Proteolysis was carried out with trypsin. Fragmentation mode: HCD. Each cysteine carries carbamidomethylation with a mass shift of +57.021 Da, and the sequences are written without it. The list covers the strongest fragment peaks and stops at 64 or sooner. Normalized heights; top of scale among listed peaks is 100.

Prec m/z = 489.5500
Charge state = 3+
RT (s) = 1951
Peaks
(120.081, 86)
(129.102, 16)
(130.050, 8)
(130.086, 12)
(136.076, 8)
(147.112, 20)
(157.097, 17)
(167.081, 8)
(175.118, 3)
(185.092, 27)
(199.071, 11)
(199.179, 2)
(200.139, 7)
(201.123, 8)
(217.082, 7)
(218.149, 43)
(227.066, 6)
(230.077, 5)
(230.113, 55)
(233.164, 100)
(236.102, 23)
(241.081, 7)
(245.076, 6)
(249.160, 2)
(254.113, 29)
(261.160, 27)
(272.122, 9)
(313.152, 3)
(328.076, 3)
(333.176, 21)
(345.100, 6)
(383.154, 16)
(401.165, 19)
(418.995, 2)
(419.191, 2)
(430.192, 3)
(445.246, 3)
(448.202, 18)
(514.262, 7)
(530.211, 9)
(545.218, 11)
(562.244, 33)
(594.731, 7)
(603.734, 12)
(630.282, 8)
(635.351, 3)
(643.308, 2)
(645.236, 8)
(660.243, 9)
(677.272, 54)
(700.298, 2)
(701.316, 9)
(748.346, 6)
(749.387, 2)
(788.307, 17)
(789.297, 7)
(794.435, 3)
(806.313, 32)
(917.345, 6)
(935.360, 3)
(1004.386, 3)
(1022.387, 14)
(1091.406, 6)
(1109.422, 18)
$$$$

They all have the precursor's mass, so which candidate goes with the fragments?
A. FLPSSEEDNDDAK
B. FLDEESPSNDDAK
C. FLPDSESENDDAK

A
The number of matched b and y ions is 13 for A, 7 for B and 8 for C.

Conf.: 90%
Assignments: F immonium (120.081), y1-H2O (129.102), y1-NH3 (130.086), y1 (147.112), int(PS-CO) (157.097), int(PS-H2O) (167.081), int(PS) (185.092), int(SE-H2O) (199.071), y2-H2O (200.139), y2-NH3 (201.123), int(SE) (217.082), y2 (218.149), int(ED-H2O) (227.066), int(DN) (230.077), a2 (233.164), int(ED) (245.076), int(PSS-H2O) (254.113), b2 (261.160), int(PSS) (272.122), y3 (333.176), int(DND) (345.100), int(PSSE) (401.165), y4-H2O (430.192), b4 (445.246), y4 (448.202), b5-H2O (514.262), int(PSSEE) (530.211), y5-NH3 (545.218), y5 (562.244), y11-H2O++ (594.731), y11++ (603.734), b6-H2O (643.308), int(PSSEED) (645.236), y6-NH3 (660.243), y6 (677.272), y7-H2O (788.307), y7 (806.313), y8-H2O (917.345), y8 (935.360), y9-H2O (1004.386), y9 (1022.387), y10-H2O (1091.406), y10 (1109.422)